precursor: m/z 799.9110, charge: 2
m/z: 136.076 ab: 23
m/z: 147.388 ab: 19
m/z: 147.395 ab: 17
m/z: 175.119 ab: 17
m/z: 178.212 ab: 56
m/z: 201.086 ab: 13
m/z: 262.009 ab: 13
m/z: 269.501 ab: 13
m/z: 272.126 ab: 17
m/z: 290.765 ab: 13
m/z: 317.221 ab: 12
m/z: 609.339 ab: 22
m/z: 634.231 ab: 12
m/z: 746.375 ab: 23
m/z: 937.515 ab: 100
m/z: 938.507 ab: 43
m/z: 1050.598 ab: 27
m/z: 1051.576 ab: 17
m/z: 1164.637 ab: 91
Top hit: EAAYNITNLAYSIR (99%)
Modified residues: none
Elemental formula: C71H111N19O23
Calculated mass: 1597.8100 Da
Intensity explained: 57%
What each peak is:
* 937.515 = y8
* 1164.637 = y10
* 1050.598 = y9
* 136.076 = imm(Y)
* 609.339 = y5
* 272.126 = b3
* 175.119 = y1
* 201.086 = b2

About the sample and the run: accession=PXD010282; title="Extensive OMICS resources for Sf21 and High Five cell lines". Species listed for the study: Spodoptera frugiperda and Trichoplusia ni. Conditions of this sample: strain: High Five; material: cells; extract: tryptic peptides, high pH reversed-phase prefractionated; method: MaxQuant Andromeda peak list, HCD FTMS. Proteins were proteolysed with trypsin. Processing: isotope clusters collapsed and converted to charge 1; other peaks left as measured.